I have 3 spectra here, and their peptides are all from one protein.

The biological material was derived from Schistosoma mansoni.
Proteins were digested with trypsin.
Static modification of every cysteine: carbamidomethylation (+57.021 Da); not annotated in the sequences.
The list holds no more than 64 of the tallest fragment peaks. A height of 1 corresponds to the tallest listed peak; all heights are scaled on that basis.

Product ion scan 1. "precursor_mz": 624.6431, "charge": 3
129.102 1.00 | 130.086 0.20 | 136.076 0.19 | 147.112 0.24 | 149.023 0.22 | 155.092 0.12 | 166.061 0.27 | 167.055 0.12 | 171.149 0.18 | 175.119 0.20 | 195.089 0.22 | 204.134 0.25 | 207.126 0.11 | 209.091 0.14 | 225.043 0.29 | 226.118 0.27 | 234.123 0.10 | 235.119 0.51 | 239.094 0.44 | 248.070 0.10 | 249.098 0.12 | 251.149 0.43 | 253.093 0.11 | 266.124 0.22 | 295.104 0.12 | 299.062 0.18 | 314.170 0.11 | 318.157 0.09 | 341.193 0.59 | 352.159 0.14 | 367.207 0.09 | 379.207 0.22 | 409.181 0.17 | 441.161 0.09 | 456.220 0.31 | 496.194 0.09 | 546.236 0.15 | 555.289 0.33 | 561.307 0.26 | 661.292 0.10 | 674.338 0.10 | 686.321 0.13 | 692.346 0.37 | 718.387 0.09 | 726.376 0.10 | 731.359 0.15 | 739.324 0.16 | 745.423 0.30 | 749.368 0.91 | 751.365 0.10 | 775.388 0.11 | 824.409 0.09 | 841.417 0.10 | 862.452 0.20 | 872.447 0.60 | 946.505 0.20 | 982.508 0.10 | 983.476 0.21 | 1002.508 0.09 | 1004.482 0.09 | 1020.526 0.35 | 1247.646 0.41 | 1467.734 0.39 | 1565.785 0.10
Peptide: DKPHM(ox)NIGTIGHVDHGK (near certain)
Peak identities: y1 (147.11) | y2 (204.13) | y3 (341.19) | y4 (456.22) | y5 (555.29) | y6 (692.35) | y7 (749.37) | y8 (862.45) | y10 (1020.53) | y12 (1247.65) | b6 (739.32) | y1-H2O (129.10) | y1-NH3 (130.09) | y6-H2O (674.34) | y7-H2O (731.36) | y10-H2O (1002.51) | b2-H2O (226.12) | b14-CH4SO (1467.73) | internal-HVD (352.16) | internal-GHVD (409.18) | internal-PHM(ox)N (496.19)

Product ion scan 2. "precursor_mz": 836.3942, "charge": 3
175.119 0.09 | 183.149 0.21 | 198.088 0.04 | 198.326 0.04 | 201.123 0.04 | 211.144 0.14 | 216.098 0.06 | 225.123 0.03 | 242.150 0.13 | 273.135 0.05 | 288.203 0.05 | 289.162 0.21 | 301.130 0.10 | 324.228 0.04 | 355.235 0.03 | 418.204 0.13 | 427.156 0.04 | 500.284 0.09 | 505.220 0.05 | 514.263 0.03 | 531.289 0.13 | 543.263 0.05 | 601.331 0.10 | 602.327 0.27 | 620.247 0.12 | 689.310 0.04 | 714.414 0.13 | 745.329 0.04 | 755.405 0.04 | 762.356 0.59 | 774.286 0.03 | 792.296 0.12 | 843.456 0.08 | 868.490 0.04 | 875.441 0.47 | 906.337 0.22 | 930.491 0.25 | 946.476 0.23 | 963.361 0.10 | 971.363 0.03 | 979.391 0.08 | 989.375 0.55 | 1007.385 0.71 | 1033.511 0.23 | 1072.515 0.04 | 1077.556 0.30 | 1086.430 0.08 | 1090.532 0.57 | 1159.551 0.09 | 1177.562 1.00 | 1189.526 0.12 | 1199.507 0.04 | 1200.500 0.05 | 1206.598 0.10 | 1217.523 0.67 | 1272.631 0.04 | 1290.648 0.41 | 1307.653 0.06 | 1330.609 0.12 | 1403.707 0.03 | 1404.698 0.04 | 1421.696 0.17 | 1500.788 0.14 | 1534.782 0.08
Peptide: HYGFDGDNTPIISGSALCALENR (near certain)
Peak identities: y1 (175.12) | y2 (289.16) | y3 (418.20) | y4 (531.29) | y5 (602.33) | y6 (762.36) | y7 (875.44) | y8 (946.48) | y9 (1033.51) | y10 (1090.53) | y11 (1177.56) | y12 (1290.65) | y14 (1500.79) | b2 (301.13) | b4 (505.22) | b5 (620.25) | b7 (792.30) | b8 (906.34) | b9 (1007.39) | b11 (1217.52) | b12 (1330.61) | y4-NH3 (514.26) | y6-NH3 (745.33) | y10-H2O (1072.52) | y11-H2O (1159.55) | y12-H2O (1272.63) | b7-H2O (774.29) | b9-H2O (989.38) | b10-H2O (1086.43) | b11-H2O (1199.51) | b11-NH3 (1200.50) | a2 (273.14) | a9 (979.39) | a11 (1189.53) | internal-PI-CO (183.15) | internal-NT-H2O (198.09) | internal-IS (201.12) | internal-PI (211.14) | internal-NT (216.10) | internal-PII (324.23)

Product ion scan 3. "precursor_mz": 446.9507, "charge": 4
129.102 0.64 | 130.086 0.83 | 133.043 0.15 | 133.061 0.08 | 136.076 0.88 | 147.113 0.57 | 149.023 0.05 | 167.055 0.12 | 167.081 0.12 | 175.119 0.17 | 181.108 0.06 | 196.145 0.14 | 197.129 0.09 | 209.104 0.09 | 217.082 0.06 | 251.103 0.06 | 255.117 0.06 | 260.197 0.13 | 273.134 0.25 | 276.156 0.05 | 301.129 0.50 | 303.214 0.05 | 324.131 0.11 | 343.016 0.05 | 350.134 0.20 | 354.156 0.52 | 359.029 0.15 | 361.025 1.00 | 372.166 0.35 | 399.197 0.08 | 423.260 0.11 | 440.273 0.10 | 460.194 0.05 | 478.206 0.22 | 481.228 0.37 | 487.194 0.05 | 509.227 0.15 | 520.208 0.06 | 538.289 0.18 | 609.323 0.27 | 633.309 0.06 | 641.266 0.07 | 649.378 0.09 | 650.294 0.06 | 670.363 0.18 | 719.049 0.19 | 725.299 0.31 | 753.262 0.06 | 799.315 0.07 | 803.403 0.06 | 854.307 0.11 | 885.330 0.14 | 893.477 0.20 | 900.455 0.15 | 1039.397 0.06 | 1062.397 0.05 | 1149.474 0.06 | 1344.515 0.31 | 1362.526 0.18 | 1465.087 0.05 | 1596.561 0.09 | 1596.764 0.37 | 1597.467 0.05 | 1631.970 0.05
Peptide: HYAHTDCPGHADYIK (near certain)
Peak identities: y1 (147.11) | y2 (260.20) | y3 (423.26) | y4 (538.29) | y5 (609.32) | y7 (803.40) | y8 (900.46) | b2 (301.13) | b3 (372.17) | b4 (509.23) | b4²⁺ (255.12) | b6 (725.30) | b7 (885.33) | b9 (1039.40) | b9²⁺ (520.21) | b12 (1362.53) | y1-H2O (129.10) | y1-NH3 (130.09) | b3-H2O (354.16) | b12-H2O (1344.52) | a2 (273.13) | a4 (481.23) | internal-AH-CO (181.11) | internal-AH (209.10) | internal-TD (217.08) | internal-HAD (324.13) | internal-ADY (350.13) | internal-PGHAD (478.21) | internal-HADY (487.19) | internal-PGHADY (641.27) | immonium C(cam) (133.04) | immonium Y (136.08)

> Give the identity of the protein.
Elongation factor Tu (G4V780).

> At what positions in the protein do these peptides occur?
DKPHMNIGTIGHVDHGK (44-60), HYAHTDCPGHADYIK (111-125), HYGFDGDNTPIISGSALCALENR (194-216).

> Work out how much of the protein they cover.
covered=55; length=438 residues; coverage=13%